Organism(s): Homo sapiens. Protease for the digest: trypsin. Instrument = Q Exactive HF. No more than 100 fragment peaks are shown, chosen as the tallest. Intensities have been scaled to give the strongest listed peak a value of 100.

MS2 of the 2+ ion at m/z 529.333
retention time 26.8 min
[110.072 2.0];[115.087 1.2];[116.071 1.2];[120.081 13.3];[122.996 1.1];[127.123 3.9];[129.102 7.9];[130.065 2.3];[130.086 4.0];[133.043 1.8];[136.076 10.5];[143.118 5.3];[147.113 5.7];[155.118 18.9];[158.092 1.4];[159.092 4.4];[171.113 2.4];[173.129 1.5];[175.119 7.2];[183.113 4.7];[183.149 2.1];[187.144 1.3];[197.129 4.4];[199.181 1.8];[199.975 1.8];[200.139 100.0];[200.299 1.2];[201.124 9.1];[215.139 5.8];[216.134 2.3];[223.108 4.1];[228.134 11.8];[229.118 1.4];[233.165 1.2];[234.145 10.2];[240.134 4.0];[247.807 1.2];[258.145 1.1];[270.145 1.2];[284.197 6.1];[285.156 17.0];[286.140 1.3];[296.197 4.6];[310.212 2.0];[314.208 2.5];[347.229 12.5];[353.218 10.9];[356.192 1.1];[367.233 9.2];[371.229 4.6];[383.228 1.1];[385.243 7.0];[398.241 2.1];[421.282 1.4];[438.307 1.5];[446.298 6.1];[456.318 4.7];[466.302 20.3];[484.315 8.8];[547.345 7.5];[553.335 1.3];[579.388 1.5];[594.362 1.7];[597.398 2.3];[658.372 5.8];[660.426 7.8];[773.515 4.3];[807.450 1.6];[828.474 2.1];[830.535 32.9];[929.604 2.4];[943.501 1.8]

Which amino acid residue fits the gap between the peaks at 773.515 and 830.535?
Taking the difference yields 57.020, in agreement with glycine (G), residue mass 57.021.

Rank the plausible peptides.
(+57.02)-AVGLLTVISK (prob. 0.90)

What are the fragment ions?
129.102 -> y1-H2O, 130.086 -> y1-NH3, 143.118 -> int GL-CO, 147.113 -> y1, 171.113 -> int GL, 173.129 -> int TV-CO, 183.113 -> int TV-H2O, 187.144 -> int LT-CO, 197.129 -> int LT-H2O, 200.139 -> a2, 201.124 -> int TV, 215.139 -> int LT, 216.134 -> y2-H2O, 228.134 -> b2, 234.145 -> y2, 284.197 -> int GLL, 285.156 -> b3, 296.197 -> int LTV-H2O, 314.208 -> int LTV, 347.229 -> y3, 385.243 -> int GLLT, 398.241 -> b4, 446.298 -> y4, 547.345 -> y5, 594.362 -> b6-H2O, 660.426 -> y6, 773.515 -> y7, 830.535 -> y8, 929.604 -> y9

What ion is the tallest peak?
The ion a2 gives the peak at m/z 200.139; it corresponds to the first 2 residues (AV), charge 1+, minus CO.

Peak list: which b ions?
b2, b3 and b4.

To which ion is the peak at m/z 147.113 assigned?
m/z 147.113 = y1; the last residue (K), charge 1+.